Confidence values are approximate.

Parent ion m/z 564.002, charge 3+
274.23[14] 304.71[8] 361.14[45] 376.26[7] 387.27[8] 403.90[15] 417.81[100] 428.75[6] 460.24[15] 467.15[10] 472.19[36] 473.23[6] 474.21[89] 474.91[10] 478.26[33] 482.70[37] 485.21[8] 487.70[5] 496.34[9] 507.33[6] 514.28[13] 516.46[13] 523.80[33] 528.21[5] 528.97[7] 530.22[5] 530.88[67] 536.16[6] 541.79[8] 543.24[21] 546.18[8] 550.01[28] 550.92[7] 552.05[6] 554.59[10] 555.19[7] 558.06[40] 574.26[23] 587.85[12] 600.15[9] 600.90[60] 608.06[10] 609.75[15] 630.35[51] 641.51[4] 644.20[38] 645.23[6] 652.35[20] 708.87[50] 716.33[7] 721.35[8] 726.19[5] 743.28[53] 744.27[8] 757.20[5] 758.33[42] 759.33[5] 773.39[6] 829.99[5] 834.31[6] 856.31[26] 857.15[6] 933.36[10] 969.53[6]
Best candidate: (tmt)-ILFIGC(cam)ITAPTVR
P(correct): 0.90
PTMs: a TMT 6/10/11-plex tag on the N-terminus and carbamidomethylation on C6; Elemental formula: C75[13C]4H133N18[15N]O19S; Calculated mass: 1688.9850 Da; Matched intensity: 34%; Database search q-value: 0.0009; Order not shown by the fragments: I1-I4, P10-T11
Matched peaks:
274.23	y2
467.15	b6^2
472.19	y4
473.23	y4+i
487.70	y9^2
523.80	b7^2
543.24	y5
558.06	precursor-H2O^3
574.26	b8^2
600.90	b9-H2O^2
609.75	b9^2
644.20	y6
645.23	y6+i
708.87	b11^2
716.33	b4
758.33	b12^2
773.39	b5
933.36	b6

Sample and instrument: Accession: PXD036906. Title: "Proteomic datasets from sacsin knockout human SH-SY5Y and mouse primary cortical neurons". The sample was taken from Mus musculus. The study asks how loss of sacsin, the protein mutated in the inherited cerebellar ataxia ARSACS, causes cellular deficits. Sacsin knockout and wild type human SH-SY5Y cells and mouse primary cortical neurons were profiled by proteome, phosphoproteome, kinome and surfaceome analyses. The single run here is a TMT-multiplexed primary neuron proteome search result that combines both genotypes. Digestion protease: trypsin. The spectra were recorded with CID fragmentation. Fragment masses are of low resolution, good to about 0.5 m/z.